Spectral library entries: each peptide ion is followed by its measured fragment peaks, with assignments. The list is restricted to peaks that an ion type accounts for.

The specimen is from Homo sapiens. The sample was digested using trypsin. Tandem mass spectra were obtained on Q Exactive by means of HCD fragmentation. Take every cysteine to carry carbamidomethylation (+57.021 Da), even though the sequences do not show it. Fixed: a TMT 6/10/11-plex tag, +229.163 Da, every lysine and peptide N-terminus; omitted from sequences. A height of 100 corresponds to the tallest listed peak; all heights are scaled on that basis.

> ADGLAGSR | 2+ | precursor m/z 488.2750
158.093 (rel. 41) y1-17
175.119 (rel. 52) y1
216.097 (rel. 3) internal-AGS
230.170 (rel. 93) cleaved tag
245.124 (rel. 14) y2-17
273.213 (rel. 14) a1
286.140 (rel. 7) internal-DGL
301.207 (rel. 14) b1
302.147 (rel. 17) y3-17
319.171 (rel. 4) y3
373.184 (rel. 13) y4-17
390.208 (rel. 4) y4
416.234 (rel. 47) b2
473.256 (rel. 43) b3
479.270 (rel. 9) precursor-18(2+)
503.296 (rel. 4) y5
542.305 (rel. 3) y6-18
543.290 (rel. 3) y6-17
558.345 (rel. 30) a4
560.316 (rel. 100) y6
586.341 (rel. 61) b4
629.381 (rel. 10) a5
657.376 (rel. 31) b5
675.343 (rel. 13) y7
714.398 (rel. 29) b6
Reliability: 0.99

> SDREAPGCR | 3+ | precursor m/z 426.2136
133.043 (rel. 6) immonium C(cam)
158.092 (rel. 19) y1-17
175.119 (rel. 37) y1
218.059 (rel. 4) internal-GC
230.170 (rel. 57) cleaved tag
245.115 (rel. 34) y4(2+)
294.669 (rel. 24) b3(2+)
315.112 (rel. 5) internal-PGC
317.202 (rel. 11) b1
318.123 (rel. 11) y2-17
350.676 (rel. 5) b4-17(2+)
359.192 (rel. 17) b4(2+)
375.144 (rel. 5) y3-17
392.170 (rel. 22) y3
394.708 (rel. 23) b5(2+)
414.692 (rel. 11) y7-17(2+)
423.206 (rel. 37) y7(2+)
432.230 (rel. 45) b2
443.235 (rel. 7) b6(2+)
471.745 (rel. 37) b7(2+)
472.198 (rel. 26) y4-17
489.224 (rel. 100) y4
560.258 (rel. 50) y5
571.302 (rel. 40) b3-17
689.304 (rel. 24) y6
700.345 (rel. 37) b4-17
771.382 (rel. 13) b5-17
Reliability: 0.99

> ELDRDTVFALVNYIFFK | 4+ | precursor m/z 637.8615
120.081 (rel. 42) immonium F
136.076 (rel. 68) immonium Y
214.119 (rel. 6) internal-VN
230.170 (rel. 23) cleaved tag
250.119 (rel. 6) internal-NY-28
278.114 (rel. 3) internal-NY
359.213 (rel. 3) b1
376.276 (rel. 63) y1
429.730 (rel. 6) b5(2+)
480.253 (rel. 3) b6(2+)
523.344 (rel. 75) y2
529.787 (rel. 10) b7(2+)
587.324 (rel. 9) b3
594.810 (rel. 2) b8-17(2+)
603.322 (rel. 36) b8(2+)
652.406 (rel. 2) y3-18
670.413 (rel. 92) y3
695.383 (rel. 100) b10(2+)
744.917 (rel. 36) b11(2+)
783.496 (rel. 13) y4
793.429 (rel. 2) b12-17(2+)
801.938 (rel. 66) b12(2+)
883.472 (rel. 3) b13(2+)
883.971 (rel. 5) b13(2+) isotope
942.474 (rel. 3) b6-17
1041.542 (rel. 5) b7-17
1058.571 (rel. 3) b7
1205.642 (rel. 4) b8
1248.684 (rel. 4) a9
1276.674 (rel. 12) b9
1361.766 (rel. 5) a10
1389.762 (rel. 9) b10
1602.868 (rel. 2) b12
1603.869 (rel. 3) b12 isotope
Reliability: 0.99